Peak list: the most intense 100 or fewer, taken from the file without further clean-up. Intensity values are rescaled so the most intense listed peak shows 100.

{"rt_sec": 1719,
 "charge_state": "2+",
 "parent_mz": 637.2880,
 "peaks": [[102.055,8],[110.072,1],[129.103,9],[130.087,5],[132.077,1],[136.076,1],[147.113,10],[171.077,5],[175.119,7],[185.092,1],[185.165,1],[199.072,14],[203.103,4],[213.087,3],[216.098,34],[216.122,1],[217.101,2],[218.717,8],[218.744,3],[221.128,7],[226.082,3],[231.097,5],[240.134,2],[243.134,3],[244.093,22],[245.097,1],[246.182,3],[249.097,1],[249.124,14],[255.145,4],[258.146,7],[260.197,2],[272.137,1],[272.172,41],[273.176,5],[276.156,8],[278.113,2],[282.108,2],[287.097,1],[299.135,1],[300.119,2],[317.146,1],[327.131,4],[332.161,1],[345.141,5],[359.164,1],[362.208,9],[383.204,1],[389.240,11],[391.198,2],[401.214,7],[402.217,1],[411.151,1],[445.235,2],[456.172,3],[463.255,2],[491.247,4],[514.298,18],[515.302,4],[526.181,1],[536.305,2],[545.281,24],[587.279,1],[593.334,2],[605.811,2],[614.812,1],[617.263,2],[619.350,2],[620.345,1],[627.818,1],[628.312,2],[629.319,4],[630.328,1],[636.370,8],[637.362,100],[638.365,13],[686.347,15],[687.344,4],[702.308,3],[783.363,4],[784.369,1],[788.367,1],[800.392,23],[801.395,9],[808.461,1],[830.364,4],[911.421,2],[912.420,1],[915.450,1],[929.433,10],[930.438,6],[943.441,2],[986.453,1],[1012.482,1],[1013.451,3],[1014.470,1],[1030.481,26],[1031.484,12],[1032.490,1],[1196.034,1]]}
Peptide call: GE(cam)TENGDIEPR (prob. 35%) / (cam)-GETENGDIEPR (prob. 35%)
Positional isomers that this scan does not fully resolve.
Precursor neutral mass: 1272.561 Da
Annotation for the leading candidate: 102.06: imm E, 175.12: y1, 203.10: internal-TE-28, 213.09: internal-TE-18, 216.10: a2, 217.10: a2 isotope, 226.08: b2-18, 231.10: internal-TE, 243.13: internal-IE, 244.09: b2, 245.10: b2 isotope, 255.15: y2-17, 272.17: y2, 273.18: y2 isotope, 287.10: internal-NGD, 317.15: a3, 327.13: b3-18, 345.14: b3, 383.20: y3-18, 401.21: y3, 402.22: y3 isotope, 456.17: b4-18, 514.30: y4, 515.30: y4 isotope, 629.32: y5, 630.33: y5 isotope, 686.35: y6, 687.34: y6 isotope, 783.36: y7-17, 784.37: y7-17 isotope, 800.39: y7, 801.40: y7 isotope, 911.42: y8-18, 912.42: y8-18 isotope, 929.43: y8, 930.44: y8 isotope, 1013.45: y9-17, 1030.48: y9, 1031.48: y9 isotope, 1032.49: y9 2nd isotope

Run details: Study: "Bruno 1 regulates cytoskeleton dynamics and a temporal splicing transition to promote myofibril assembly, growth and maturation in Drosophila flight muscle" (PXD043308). Source organism: Drosophila melanogaster. Sample details: material: flight muscle. The protease here was trypsin. The instrument in this experiment was Q Exactive HF; ions were fragmented by HCD.